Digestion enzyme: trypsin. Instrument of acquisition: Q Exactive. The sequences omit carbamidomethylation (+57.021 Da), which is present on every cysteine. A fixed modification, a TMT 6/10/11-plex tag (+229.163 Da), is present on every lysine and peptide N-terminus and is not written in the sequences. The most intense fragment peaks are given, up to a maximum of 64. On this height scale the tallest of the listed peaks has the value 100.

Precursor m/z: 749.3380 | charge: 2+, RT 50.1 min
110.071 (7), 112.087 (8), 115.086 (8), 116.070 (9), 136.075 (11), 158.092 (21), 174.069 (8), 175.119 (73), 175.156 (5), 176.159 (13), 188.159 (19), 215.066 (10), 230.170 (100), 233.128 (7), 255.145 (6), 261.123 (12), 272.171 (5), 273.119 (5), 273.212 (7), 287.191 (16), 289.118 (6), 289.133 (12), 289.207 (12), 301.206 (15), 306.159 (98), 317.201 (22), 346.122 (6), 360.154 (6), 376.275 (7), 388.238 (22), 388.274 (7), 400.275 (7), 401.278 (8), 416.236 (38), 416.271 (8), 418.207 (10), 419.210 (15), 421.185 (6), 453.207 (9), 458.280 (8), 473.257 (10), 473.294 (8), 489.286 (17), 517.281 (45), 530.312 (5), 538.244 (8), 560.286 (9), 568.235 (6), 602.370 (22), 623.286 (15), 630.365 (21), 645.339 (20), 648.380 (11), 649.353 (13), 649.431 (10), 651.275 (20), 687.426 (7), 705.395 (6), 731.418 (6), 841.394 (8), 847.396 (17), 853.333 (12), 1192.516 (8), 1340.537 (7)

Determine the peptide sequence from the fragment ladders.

Neutral mass 1496.661 Da (precursor m/z 749.3380, 2+).

The y ladder begins at 19.018 (water plus a proton) and is read from the C-terminus:
y1 175.119: +156.101 = R
y2 306.159: +131.040 = M
y3 421.185: +115.026 = D
y5 651.275: +230.090 = maybe E + T, or M + V; order not shown
y7 853.333: +202.058 = maybe A + M, or D + S; order not shown
From the last y ion up to MH+: 644.34 = a gap that this step does not resolve

b-ion ladder, read starting at the N-terminus, from a single proton (1.007):
b1 317.201: +316.194 = S with the terminal +229.16
b2 416.271: +99.070 = V
b3 473.294: +57.023 = G
b4 530.312: +57.018 = G
b5 645.339: +115.027 = D
b7 847.396: +202.057 = maybe D + S; order not shown
b? 1192.516: +345.120 = a gap that this step does not resolve
MH+ minus water minus the last b ion: 287.14 = maybe M + R, or T + W; order not shown

That gives SVGGD(202.057 Da)(230.090 Da)DMR; these steps do not settle the rest.

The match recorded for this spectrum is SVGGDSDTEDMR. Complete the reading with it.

SD accounts for the 202.057 gap (calc. 202.059).
TE accounts for the 230.090 gap (calc. 230.090).
The peptide's calculated mass is 1496.662 Da.

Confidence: confident
Peak annotations: R-NH3 immonium at 112.087 | y1-NH3 at 158.092 | y1 at 175.119 | intact tag at 230.170 | y2-NH3 at 289.133 | a1 at 289.207 | y2 at 306.159 | b1 at 317.201 | int. DTE at 346.122 | a2 at 388.274 | b2 at 416.271 | y3 at 421.185 | b3 at 473.294 | b4 at 530.312 | b5 at 645.339 | y5 at 651.275 | b7 at 847.396 | y7 at 853.333 | b10 at 1192.516